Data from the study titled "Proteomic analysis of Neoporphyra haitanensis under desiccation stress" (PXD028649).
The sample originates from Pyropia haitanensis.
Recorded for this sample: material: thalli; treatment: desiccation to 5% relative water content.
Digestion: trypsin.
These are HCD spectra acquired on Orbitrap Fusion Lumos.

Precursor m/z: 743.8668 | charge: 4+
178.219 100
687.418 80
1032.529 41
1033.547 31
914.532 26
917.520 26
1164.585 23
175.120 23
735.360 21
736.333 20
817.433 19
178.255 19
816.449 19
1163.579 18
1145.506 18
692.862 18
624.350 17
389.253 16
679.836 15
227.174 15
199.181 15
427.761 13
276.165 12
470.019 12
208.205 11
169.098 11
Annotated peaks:
m/z 175.120: y1 +R
m/z 276.165: y2 +T
m/z 389.253: y3 +I
m/z 687.418: y6 +GQI
m/z 816.449: y7 +E
m/z 917.520: y8 +T
m/z 1032.529: y9 +D
m/z 1163.579: y10 +M
m/z 227.174: b2 +IL
m/z 199.181: a2
m/z 1164.585: y10+i
Interpretation: ILDASMADKGEITGMYLMDTEGQIITR
Estimated confidence: strong, 90%
Modifications: none | Elemental formula: C126H210N32O44S3 | Explained intensity: 45% | Backbone bonds with an ion: 9 of 26 | Observed mass: 2971.438 Da